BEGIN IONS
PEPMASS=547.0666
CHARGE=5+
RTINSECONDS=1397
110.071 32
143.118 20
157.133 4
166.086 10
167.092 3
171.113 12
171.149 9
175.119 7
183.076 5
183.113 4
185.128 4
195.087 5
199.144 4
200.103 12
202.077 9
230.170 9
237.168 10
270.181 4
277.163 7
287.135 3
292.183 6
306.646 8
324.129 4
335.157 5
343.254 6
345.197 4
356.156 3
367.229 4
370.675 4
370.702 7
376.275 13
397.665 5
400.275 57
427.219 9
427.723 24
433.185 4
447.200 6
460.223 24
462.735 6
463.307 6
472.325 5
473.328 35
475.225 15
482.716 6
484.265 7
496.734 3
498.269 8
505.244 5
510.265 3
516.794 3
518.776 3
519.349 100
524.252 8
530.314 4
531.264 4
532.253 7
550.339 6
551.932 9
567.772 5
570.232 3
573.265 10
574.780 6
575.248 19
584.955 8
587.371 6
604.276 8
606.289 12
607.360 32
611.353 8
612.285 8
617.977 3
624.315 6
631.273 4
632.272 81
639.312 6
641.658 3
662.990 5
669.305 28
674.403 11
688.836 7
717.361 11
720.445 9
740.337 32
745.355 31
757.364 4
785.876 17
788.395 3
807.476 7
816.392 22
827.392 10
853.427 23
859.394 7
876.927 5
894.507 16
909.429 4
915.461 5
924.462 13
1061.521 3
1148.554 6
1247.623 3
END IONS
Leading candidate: (+229.16)-DDN(+0.98)GLAVVM(+15.99)GHEVSHALAGHGNER
Est. probability: 99%
Precursor mass error: -0.6 ppm; Share of listed intensity explained: 54%; Cleavages seen: 21 of 23; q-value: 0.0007; Order not fixed by the main ion series: G21-E23
Peak identities:
110.071 → imm H
143.118 → internal GL-CO
157.133 → internal LA-CO
167.092 → internal GH-CO
171.113 → internal GL
171.149 → internal VV-CO
175.119 → y1
185.128 → internal LA
195.087 → internal GH
199.144 → internal VV
230.170 → whole tag
270.181 → internal AVV
287.135 → y2-NH3
306.646 → y5²⁺
324.129 → internal GHE
335.157 → y6²⁺
345.197 → b1
370.675 → y7²⁺
427.219 → y8²⁺
460.223 → b2
462.735 → y9²⁺
475.225 → y4
505.244 → y14³⁺
524.252 → y15³⁺
531.264 → y10²⁺
573.265 → y16³⁺
574.780 → y11²⁺
575.248 → b3
604.276 → a4
606.289 → y17³⁺
612.285 → y5
624.315 → y12²⁺
632.272 → b4
639.312 → y18³⁺
662.990 → y19³⁺
669.305 → y6
688.836 → y13²⁺
717.361 → a5
740.337 → y7
745.355 → b5
757.364 → y14²⁺
785.876 → y15²⁺
788.395 → a6
816.392 → b6
827.392 → y16-CH4SO²⁺
853.427 → y8
859.394 → y16²⁺
915.461 → b7
924.462 → y9
1061.521 → y10
1148.554 → y11
1247.623 → y12

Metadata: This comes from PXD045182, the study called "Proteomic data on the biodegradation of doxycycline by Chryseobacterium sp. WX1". The analysed material came from Chryseobacterium sp. P567. Sample details: strain: WX1; material: cells; time: 24 h; medium: doxycycline degradation medium. The digest was prepared with trypsin. The measurements used Orbitrap Exploris 480 as the mass spectrometer and HCD for fragmentation.